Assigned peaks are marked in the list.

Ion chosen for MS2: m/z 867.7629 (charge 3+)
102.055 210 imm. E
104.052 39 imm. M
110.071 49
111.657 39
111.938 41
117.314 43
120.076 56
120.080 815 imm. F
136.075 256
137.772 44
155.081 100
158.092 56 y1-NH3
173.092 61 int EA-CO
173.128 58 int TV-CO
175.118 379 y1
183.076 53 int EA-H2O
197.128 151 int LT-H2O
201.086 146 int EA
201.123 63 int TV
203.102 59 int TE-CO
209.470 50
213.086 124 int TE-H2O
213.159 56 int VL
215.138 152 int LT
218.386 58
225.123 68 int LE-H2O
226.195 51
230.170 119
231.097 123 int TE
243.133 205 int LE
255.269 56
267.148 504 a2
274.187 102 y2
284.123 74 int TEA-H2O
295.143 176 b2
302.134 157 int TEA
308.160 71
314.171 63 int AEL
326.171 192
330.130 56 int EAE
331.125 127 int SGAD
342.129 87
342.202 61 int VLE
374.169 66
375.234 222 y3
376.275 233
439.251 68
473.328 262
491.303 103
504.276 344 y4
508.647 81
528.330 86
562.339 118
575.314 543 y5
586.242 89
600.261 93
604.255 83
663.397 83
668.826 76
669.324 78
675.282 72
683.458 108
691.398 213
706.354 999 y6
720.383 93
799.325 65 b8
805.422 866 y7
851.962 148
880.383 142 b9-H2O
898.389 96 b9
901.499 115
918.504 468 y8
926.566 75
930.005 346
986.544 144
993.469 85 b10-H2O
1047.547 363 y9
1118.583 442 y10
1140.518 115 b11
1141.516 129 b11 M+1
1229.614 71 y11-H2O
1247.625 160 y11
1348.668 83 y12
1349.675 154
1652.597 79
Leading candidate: FFSGADSSVLELTEAELVMAETVR (0.99)
Mass error: -0.4 ppm
Matched intensity: 68%
Bond coverage: 16 of 23
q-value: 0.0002
Protein's organism: Felis catus

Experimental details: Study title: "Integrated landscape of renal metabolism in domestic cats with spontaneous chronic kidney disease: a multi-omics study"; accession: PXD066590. Sample species: Felis catus. Sample details: material: kidney cortex. The proteins had been digested by trypsin. Acquisition was done on Orbitrap Fusion Lumos.